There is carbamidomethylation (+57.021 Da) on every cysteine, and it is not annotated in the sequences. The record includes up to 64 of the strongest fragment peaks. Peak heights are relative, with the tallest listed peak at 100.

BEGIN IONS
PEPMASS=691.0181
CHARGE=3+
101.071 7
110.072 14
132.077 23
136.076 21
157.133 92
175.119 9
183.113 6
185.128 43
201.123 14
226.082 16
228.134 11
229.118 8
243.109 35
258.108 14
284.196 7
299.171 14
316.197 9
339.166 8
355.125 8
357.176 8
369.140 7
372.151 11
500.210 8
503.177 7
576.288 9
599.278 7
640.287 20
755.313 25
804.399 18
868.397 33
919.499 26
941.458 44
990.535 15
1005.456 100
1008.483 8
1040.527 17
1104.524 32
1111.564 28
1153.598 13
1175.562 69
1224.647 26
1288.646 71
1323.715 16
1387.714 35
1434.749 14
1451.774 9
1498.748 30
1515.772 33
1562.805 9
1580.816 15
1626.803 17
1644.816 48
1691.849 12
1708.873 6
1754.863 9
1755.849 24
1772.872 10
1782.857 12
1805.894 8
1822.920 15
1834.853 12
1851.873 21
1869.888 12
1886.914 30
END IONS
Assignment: ALNQEQVIAVHIDNGFM(+15.99)R - 99%
Formula: C89H143N27O28S
Calculated mass: 2070.0317 Da
Precursor error: +0.4 ppm
Backbone bonds with an ion: 13 of 17
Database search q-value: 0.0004
Source protein: GMP synthase [glutamine-hydrolyzing] (GMPS, P49915)
Position in protein: 259-276
Species: Homo sapiens
Order not shown by the fragments: A1-L2, N14-M17
Marked peaks: 101.071 = imm. Q | 110.072 = imm. H | 157.133 = a2 | 175.119 = y1 | 185.128 = b2 | 201.123 = int ID-CO | 228.134 = int LN | 229.118 = int ID | 243.109 = int NQ | 258.108 = int QE | 284.196 = int VIA | 299.171 = b3 | 339.166 = int EQV-H2O | 357.176 = int EQV | 372.151 = int NQE | 500.210 = int NQEQ | 576.288 = y5-CH4SO | 640.287 = y5 | 755.313 = y6 | 804.399 = y7-CH4SO | 868.397 = y7 | 941.458 = y8-CH4SO | 1005.456 = y8 | 1040.527 = y9-CH4SO | 1104.524 = y9 | 1111.564 = y10-CH4SO | 1175.562 = y10 | 1224.647 = y11-CH4SO | 1288.646 = y11 | 1323.715 = y12-CH4SO | 1387.714 = y12 | 1451.774 = y13-CH4SO | 1498.748 = y13-NH3 | 1515.772 = y13 | 1580.816 = y14-CH4SO | 1626.803 = y14-H2O | 1644.816 = y14 | 1708.873 = y15-CH4SO | 1754.863 = y15-H2O | 1755.849 = y15-NH3 | 1772.872 = y15 | 1822.920 = y16-CH4SO | 1869.888 = y16-NH3 | 1886.914 = y16

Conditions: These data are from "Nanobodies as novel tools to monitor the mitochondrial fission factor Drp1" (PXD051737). The sample was prepared from Homo sapiens. Sample details: strain: U2OS; material: cell lysate pull-down (bound fraction); extract: nanotrap immunoprecipitation. The protein sample was treated with trypsin for digestion. The instrument in this experiment was Q Exactive HF. Fragments with a clear isotope pattern were recalculated as singly charged ions.